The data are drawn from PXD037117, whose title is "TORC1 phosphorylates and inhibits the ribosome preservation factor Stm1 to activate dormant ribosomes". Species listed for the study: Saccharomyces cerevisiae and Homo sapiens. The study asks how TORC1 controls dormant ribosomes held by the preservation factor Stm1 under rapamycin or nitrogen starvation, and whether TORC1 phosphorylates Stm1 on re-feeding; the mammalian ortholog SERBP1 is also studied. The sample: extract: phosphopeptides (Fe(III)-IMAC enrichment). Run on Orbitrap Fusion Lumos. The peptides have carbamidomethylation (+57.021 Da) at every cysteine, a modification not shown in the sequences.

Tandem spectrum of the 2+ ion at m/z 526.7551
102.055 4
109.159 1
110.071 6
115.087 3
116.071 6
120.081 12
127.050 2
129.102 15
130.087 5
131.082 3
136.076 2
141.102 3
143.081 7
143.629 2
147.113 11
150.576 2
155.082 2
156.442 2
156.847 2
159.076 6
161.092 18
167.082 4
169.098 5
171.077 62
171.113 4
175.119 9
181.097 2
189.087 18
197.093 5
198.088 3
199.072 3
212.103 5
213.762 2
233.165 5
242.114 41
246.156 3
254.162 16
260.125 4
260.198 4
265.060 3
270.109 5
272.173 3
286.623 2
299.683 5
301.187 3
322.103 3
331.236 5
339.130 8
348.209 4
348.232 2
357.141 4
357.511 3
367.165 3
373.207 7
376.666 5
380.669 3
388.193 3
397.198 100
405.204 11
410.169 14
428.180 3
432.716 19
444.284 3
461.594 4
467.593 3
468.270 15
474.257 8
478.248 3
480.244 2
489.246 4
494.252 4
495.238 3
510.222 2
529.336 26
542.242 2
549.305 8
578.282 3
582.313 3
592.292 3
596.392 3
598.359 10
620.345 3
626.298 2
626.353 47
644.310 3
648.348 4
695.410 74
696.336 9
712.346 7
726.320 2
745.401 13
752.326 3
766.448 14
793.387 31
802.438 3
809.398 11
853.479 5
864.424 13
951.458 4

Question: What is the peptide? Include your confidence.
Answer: TSAPS[+79.9663]PTALK [0.99]

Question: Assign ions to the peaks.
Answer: 129.102 y1-H2O, 130.087 y1-NH3, 131.082 internal-SA-CO, 141.102 internal-AP-CO, 147.113 y1, 159.076 internal-SA, 161.092 a2, 169.098 internal-AP, 171.077 b2-H2O, 189.087 b2, 242.114 b3-H2O, 260.125 b3, 260.198 y2, 265.060 internal-PS[+79.9663], 299.683 y6-H3PO4²⁺, 331.236 y3, 348.209 y7-H3PO4²⁺, 388.193 y7-H2O²⁺, 397.198 y7²⁺, 432.716 y8²⁺, 529.336 y5, 598.359 y6-H3PO4, 695.410 y7-H3PO4, 696.336 y6, 766.448 y8-H3PO4, 793.387 y7, 853.479 y9-H3PO4, 864.424 y8, 951.458 y9

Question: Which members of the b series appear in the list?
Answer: b2 and b3.

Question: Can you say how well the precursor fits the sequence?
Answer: By calculation the m/z is 526.7548, which means an error of +0.5 ppm.

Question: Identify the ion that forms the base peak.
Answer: m/z 397.198 is labelled y7²⁺, which refers to the last 7 residues (PSPTALK), charge 2+.

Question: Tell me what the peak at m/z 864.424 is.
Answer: That's y8 at m/z 864.424, in other words the last 8 residues (APSPTALK), charge 1+.